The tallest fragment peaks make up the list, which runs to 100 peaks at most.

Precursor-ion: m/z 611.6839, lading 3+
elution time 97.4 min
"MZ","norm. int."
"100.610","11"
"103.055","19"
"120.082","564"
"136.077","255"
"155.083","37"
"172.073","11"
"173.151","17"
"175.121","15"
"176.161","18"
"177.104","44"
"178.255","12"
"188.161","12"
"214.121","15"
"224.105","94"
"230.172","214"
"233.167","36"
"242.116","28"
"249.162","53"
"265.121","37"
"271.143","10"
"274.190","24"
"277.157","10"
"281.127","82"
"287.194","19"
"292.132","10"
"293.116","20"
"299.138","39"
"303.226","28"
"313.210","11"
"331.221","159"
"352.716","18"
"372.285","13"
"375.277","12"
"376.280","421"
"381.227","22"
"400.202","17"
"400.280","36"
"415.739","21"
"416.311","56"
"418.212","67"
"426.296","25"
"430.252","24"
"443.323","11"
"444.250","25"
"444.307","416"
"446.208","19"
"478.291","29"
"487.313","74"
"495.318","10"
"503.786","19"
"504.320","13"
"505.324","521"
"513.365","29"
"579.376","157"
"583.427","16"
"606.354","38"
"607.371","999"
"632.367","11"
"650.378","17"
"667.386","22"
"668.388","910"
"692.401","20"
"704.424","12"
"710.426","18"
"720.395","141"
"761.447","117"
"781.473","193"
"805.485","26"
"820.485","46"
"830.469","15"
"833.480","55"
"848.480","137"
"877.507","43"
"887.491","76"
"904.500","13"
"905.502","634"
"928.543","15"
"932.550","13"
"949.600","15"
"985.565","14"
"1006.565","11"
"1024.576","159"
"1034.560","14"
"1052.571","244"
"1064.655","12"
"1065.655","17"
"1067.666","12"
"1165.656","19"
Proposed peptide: (tmt)-TLYPGSGFIYEK(tmt)
Confidence in the match: 99%
Modified residues: a TMT 6/10/11-plex tag on the N-terminus and a TMT 6/10/11-plex tag on K12
Molecular formula: C82[13C]8H135N15[15N]2O23
Calculated monoisotopic mass: 1832.0126 Da
Matched intensity: 86%
Backbone bonds with an ion: 11 of 11
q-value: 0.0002
Source protein: Histone deacetylase superfamily (Dhaf_2733, B8FWE7)
Species: Desulfitobacterium hafniense
Neutral mass: 1832.030 Da
Stretches of unproven order: none
Ion assignments: 120.082 imm F, 136.077 imm Y, 155.083 PG internal, 224.105 PGS-H2O internal, 230.172 tag ion, 242.116 PGS internal, 249.162 LY-CO internal, 265.121 YE-CO internal, 277.157 LY internal, 292.132 SGF internal, 293.116 YE internal, 299.138 PGSG internal, 303.226 a1, 331.221 b1, 376.280 y1, 416.311 a2, 426.296 b2-H2O, 444.307 b2, 446.208 PGSGF internal, 487.313 y2-H2O, 505.324 y2, 579.376 a3, 607.371 b3, 650.378 y3-H2O, 668.388 y3, 704.424 b4, 761.447 b5, 781.473 y4, 820.485 a6, 830.469 b6-H2O, 848.480 b6, 877.507 a7, 887.491 b7-H2O, 905.502 b7, 928.543 y5, 985.565 y6, 1024.576 a8, 1034.560 b8-H2O, 1052.571 b8, 1165.656 b9

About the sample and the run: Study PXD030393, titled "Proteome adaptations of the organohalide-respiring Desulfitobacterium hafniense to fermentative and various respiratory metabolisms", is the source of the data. Derived from Desulfitobacterium hafniense DCB-2. The sample: strain: DCB-2; material: cells; extract: OFF-Gel peptide fraction; fraction: 07. The proteins were cleaved with trypsin. MS instrument: Orbitrap Fusion Lumos | fragmentation: HCD.